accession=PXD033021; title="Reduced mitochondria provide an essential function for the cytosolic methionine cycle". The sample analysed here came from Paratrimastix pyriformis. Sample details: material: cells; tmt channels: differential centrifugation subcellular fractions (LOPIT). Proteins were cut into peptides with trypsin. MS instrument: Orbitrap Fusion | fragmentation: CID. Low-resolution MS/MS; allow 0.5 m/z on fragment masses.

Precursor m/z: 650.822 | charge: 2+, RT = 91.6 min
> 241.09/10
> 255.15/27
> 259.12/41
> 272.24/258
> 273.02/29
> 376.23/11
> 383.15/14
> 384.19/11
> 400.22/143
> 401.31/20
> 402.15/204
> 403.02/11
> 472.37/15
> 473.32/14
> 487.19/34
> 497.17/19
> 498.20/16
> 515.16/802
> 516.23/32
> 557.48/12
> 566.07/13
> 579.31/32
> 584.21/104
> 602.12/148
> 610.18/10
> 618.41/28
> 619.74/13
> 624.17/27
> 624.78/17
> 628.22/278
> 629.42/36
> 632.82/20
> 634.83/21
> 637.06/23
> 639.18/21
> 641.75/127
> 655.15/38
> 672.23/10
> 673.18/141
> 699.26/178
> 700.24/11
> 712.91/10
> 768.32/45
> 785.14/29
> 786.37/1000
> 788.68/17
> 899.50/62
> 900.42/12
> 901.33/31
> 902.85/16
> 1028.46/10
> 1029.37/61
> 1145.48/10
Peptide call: [Acetyl]-TEEISAIDQPR
P(correct): 99%
Modifications: acetylation on the N-terminus; Molecular formula: C54H89N15O22; Backbone bonds with an ion: 8 of 10; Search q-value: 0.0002; Protein match: NEDD8-activating enzyme E1 catalytic subunit (PAPYR_10570, A0ABQ8U9H5); Position in protein: 2-12; Protein's organism: Paratrimastix pyriformis; Order not shown by the fragments: I7-D8, P10-R11
Peaks accounted for:
272.24 → y2
273.02 → b2
400.22 → y3
401.31 → y3+i
402.15 → b3
403.02 → b3+i
487.19 → a4
515.16 → y4 or b4
579.31 → y10(2+)
584.21 → b5-H2O
602.12 → b5
628.22 → y5
629.42 → y5+i
641.75 → p-H2O(2+)
655.15 → b6-H2O
673.18 → b6
699.26 → y6
700.24 → y6+i
786.37 → y7
899.50 → y8
900.42 → y8+i
901.33 → b8
1029.37 → b9